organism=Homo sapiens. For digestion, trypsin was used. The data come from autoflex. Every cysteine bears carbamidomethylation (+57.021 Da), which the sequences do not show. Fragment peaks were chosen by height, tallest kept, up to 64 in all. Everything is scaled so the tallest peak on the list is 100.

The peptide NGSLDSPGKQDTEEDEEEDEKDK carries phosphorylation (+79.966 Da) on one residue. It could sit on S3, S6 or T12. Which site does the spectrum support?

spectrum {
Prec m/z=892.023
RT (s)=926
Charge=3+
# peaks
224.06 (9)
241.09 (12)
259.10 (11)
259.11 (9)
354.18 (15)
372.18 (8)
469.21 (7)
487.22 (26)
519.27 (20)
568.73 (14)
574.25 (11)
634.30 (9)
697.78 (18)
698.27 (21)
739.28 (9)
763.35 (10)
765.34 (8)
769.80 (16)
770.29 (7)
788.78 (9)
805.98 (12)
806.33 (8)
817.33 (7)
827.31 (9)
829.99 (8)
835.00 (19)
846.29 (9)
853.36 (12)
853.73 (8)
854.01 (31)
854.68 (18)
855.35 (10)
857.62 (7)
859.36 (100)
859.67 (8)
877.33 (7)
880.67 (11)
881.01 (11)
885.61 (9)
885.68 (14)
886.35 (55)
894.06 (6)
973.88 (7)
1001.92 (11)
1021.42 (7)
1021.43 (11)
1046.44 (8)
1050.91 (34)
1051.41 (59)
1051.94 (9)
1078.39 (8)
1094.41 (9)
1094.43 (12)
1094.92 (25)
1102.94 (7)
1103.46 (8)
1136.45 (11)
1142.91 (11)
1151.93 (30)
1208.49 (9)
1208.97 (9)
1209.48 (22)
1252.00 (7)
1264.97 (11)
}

The site of modification is T12; the peptide is NGSLDSPGKQDT(ph)EEDEEEDEKDK. b6 at 574.25, y15 2+ at 973.88 and y17 2+ at 1050.91 can be explained by T12 but not by S6. The assignment to T12 agrees with b5 at 487.22, y17 2+ at 1050.91 and y19 2+ at 1151.93, while the assignment to S3 does not.

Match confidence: 0.99
Peak assignments:
- 859.36: precursor-H3PO4 3+
- 1051.41: y17 2+ isotope
- 886.35: precursor-NH3 3+
- 1050.91: y17 2+
- 854.01: y22 3+
- 1151.93: y19 2+
- 487.22: b5
- 519.27: y4
- 835.00: y21 3+
- 697.78: y11 2+
- 769.80: b14 2+
- 354.18: b4-H2O
- 568.73: y9 2+
- 1094.43: y18 2+
- 241.09: b3-H2O
- 259.10: b3
- 574.25: b6
- 1001.92: y17-H3PO4 2+
- 1021.43: y8
- 1142.91: b20 2+
- 1136.45: y9
- 763.35: y6
- 1208.49: y20 2+
- 827.31: b15 2+
- 634.30: y5
- 1078.39: b19 2+
- 372.18: b4
- 1252.00: y21 2+
- 1102.94: y19-H3PO4 2+
- 469.21: b5-H2O
- 973.88: y15 2+